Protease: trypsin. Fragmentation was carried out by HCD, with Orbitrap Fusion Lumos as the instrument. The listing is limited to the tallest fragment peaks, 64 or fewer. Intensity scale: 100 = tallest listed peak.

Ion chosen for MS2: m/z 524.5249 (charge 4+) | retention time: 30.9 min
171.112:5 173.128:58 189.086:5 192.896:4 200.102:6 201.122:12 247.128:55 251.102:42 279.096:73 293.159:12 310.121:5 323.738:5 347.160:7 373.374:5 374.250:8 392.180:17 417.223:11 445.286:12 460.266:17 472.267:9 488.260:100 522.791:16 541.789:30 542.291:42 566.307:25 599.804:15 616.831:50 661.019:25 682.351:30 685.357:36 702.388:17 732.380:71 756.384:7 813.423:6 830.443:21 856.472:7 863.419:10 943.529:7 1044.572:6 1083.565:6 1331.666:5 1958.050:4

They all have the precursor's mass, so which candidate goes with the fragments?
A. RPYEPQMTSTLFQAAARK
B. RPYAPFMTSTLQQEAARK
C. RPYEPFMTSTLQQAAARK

B

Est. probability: 99%
Fragment matches: 189.086 is internal TS, 293.159 is b5 2+, 374.250 is y3, 417.223 is b3, 445.286 is y4, 460.266 is a4, 472.267 is y8 2+, 488.260 is b4, 522.791 is y9 2+, 566.307 is y10 2+, 616.831 is y11 2+, 682.351 is y12 2+, 685.357 is y6-NH3, 702.388 is y6, 732.380 is b6, 813.423 is y7-NH3, 830.443 is y7, 863.419 is b7, 943.529 is y8, 1044.572 is y9